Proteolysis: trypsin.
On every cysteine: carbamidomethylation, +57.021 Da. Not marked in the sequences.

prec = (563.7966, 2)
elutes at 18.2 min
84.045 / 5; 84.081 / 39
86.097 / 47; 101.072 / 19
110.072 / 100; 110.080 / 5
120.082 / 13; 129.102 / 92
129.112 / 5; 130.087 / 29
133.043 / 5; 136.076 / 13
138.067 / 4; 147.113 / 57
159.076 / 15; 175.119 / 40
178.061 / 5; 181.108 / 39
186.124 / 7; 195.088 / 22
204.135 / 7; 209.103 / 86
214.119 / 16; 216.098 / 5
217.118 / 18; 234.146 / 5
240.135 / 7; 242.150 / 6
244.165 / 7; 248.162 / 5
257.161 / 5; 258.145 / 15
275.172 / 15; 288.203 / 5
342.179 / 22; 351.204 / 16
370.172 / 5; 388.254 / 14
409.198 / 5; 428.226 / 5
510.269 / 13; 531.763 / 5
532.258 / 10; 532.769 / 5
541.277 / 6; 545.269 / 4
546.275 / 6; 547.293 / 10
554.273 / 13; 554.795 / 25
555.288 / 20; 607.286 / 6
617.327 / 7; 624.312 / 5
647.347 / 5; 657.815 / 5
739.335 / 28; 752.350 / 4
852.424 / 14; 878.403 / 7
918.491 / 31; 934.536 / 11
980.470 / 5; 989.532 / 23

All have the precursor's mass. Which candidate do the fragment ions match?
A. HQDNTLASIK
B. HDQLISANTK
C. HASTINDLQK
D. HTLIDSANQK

(C)

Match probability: 0.99
Fragment assignments: immonium Q-NH3 84.045, immonium K-NH3 84.081, immonium L/I 86.097, immonium Q 101.072, immonium H 110.072, y1-H2O 129.102, y1-NH3 130.087, y1 147.113, AS internal 159.076, a2 181.108, b2 209.103, LQ internal 242.150, y2-H2O 257.161, y2-NH3 258.145, y2 275.172, b7^2 370.172, y3 388.254, b5 510.269, precursor-H2O^2 554.795, precursor-NH3^2 555.288, b6-NH3 607.286, y5 617.327, b6 624.312, b7 739.335, b8 852.424, y8 918.491, b9 980.470, y9 989.532